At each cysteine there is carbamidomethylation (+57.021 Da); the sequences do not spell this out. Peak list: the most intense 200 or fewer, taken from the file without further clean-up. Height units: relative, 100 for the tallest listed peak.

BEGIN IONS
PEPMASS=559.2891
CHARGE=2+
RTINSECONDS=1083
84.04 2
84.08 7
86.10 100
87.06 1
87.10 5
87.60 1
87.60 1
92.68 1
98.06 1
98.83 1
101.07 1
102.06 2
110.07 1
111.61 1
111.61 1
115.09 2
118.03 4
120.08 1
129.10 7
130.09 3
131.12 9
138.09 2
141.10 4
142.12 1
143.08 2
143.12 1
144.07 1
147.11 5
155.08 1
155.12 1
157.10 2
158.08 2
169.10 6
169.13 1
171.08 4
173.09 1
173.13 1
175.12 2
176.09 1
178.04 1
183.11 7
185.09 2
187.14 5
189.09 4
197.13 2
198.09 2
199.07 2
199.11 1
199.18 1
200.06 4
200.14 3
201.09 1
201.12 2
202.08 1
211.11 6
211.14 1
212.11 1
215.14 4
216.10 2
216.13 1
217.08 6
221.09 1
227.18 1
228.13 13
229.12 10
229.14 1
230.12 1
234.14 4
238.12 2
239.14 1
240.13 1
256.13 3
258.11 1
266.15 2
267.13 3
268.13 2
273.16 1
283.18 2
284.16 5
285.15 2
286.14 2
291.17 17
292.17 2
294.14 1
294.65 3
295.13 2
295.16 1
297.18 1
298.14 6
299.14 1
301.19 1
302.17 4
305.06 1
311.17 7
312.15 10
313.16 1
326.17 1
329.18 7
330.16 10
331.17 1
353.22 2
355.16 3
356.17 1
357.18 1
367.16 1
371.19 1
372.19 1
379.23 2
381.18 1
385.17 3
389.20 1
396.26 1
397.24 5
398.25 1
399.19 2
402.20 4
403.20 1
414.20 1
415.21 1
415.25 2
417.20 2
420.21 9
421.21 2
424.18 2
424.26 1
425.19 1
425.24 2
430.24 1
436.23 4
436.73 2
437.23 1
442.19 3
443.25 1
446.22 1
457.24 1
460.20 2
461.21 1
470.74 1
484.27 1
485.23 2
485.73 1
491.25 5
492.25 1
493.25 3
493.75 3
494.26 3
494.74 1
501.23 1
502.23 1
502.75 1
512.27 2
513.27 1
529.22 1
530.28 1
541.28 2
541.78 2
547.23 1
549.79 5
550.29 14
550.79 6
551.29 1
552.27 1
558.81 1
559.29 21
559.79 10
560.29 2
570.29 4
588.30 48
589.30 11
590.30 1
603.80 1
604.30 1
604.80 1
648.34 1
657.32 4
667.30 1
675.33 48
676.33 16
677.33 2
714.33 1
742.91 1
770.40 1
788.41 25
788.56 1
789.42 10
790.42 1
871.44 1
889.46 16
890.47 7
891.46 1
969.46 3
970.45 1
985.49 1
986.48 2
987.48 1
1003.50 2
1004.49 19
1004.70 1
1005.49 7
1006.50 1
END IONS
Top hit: LN(deam)TLSPAEGSK, probability 99%
Mass error: -2.3 ppm | Matched intensity: 77% | Backbone bonds with an ion: 10 of 10 | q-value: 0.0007 | Precursor neutral mass: 1116.564 Da | Residues whose order the peaks leave open: none
Labelled peaks: 147.11 -> y1 +K | 234.14 -> y2 +S | 291.17 -> y3 +G | 420.21 -> y4 +E | 491.25 -> y5 +A | 588.30 -> y6 +P | 294.65 -> y6^2+ | 675.33 -> y7 +S | 788.41 -> y8 +L | 889.46 -> y9 +T | 1004.49 -> y10 +N(deam) | 502.75 -> y10^2+ | 229.12 -> b2 +LN(deam) | 330.16 -> b3 +T | 443.25 -> b4 +L | 530.28 -> b5 +S | 129.10 -> y1-H2O | 130.09 -> y1-NH3 | 216.13 -> y2-H2O | 273.16 -> y3-H2O | 402.20 -> y4-H2O | 570.29 -> y6-H2O | 286.14 -> y6-NH3^2+ | 657.32 -> y7-H2O | 770.40 -> y8-H2O | 871.44 -> y9-H2O | 436.23 -> y9-H2O^2+ | 986.48 -> y10-H2O | 493.75 -> y10-H2O^2+ | 211.11 -> b2-H2O | 312.15 -> b3-H2O | 425.24 -> b4-H2O | 512.27 -> b5-H2O | 201.12 -> a2 | 302.17 -> a3 | 415.25 -> a4 | 550.29 -> p-H2O^2+ | 559.29 -> p^2+ | 141.10 -> internal PA-CO | 157.10 -> internal SP-CO | 169.10 -> internal PA | 173.09 -> internal AE-CO | 185.09 -> internal SP | 187.14 -> internal TL-CO | 189.09 -> internal N(deam)T-CO | 197.13 -> internal TL-H2O | 199.07 -> internal N(deam)T-H2O | 201.09 -> internal AE | 215.14 -> internal TL | 217.08 -> internal N(deam)T | 238.12 -> internal SPA-H2O | 256.13 -> internal SPA | 258.11 -> internal AEG | 298.14 -> internal PAE | 355.16 -> internal PAEG | 385.17 -> internal SPAE | 417.20 -> internal N(deam)TLS | 442.19 -> internal PAEGS | 84.04 -> imm E-H2O | 84.08 -> imm K-NH3 | 86.10 -> imm L/I | 102.06 -> imm E | 87.10 -> imm L/I M+1 | 212.11 -> b2-H2O M+1 | 230.12 -> b2 M+1 | 292.17 -> y3 M+1 | 295.16 -> y6^2+ M+1 | 299.14 -> internal PAE M+1 | 313.16 -> b3-H2O M+1 | 331.17 -> b3 M+1 | 356.17 -> internal PAEG M+1 | 403.20 -> y4-H2O M+1 | 421.21 -> y4 M+1 | 436.73 -> y9-H2O^2+ M+1 | 437.23 -> y9-H2O^2+ M+2 | 492.25 -> y5 M+1 | 513.27 -> b5-H2O M+1 | 550.79 -> p-H2O^2+ M+1 | 551.29 -> p-H2O^2+ M+2 | 559.79 -> p^2+ M+1 | 560.29 -> p^2+ M+2 | 589.30 -> y6 M+1 | 590.30 -> y6 M+2 | 676.33 -> y7 M+1 | 677.33 -> y7 M+2 | 789.42 -> y8 M+1 | 790.42 -> y8 M+2 | 890.47 -> y9 M+1 | 987.48 -> y10-H2O M+1 | 1005.49 -> y10 M+1 | 1006.50 -> y10 M+2

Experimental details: Experimental condition: method: data-dependent acquisition. Enzymatic digestion was performed using trypsin. Fragmented using HCD.